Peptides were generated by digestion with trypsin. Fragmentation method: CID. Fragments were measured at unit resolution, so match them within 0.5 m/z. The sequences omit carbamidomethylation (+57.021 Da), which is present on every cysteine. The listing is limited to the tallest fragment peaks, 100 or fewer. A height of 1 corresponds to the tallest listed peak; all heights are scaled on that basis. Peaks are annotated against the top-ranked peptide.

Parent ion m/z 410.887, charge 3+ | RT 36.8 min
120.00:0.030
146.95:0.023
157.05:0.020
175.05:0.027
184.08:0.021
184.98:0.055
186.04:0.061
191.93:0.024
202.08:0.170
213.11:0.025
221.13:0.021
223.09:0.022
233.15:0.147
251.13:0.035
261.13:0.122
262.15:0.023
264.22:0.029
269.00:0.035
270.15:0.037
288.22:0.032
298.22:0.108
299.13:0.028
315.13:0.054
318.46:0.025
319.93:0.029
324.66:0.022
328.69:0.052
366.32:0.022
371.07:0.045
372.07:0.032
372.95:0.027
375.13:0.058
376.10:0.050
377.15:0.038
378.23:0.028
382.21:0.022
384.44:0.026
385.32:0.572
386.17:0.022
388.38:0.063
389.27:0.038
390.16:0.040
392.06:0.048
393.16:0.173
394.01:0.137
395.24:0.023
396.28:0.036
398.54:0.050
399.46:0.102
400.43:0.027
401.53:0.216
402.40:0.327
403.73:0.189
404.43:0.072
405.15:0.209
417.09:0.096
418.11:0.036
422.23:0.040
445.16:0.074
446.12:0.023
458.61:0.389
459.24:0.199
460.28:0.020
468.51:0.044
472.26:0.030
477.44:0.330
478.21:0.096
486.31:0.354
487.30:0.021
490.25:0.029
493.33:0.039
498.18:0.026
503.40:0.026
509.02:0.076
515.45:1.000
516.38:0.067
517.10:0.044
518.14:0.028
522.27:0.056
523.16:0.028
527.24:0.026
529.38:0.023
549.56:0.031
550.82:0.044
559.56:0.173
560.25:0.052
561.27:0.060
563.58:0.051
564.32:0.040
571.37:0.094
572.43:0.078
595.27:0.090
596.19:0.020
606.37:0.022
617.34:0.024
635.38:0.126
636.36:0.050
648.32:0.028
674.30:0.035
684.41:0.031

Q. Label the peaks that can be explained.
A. 527.24 -> y(5) | 385.32 -> y(7)++ | 458.61 -> y(8)++ | 515.45 -> y(9)++ | 202.08 -> b(2) | 315.13 -> b(3) | 298.22 -> b(3)-NH3 | 405.15 -> parent-H2O+++

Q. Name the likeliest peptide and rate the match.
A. SNIFIEGVSHK 0.99

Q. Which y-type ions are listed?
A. y5, y7, y8 and y9.

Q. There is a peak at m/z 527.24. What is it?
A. The ion y(5) gives the peak at m/z 527.24; it corresponds to the last 5 residues (GVSHK), charge 1+.

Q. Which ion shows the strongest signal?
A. Identity of m/z 515.45: y(9)++ - the last 9 residues (IFIEGVSHK), charge 2+.

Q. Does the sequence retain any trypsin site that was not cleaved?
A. There are none.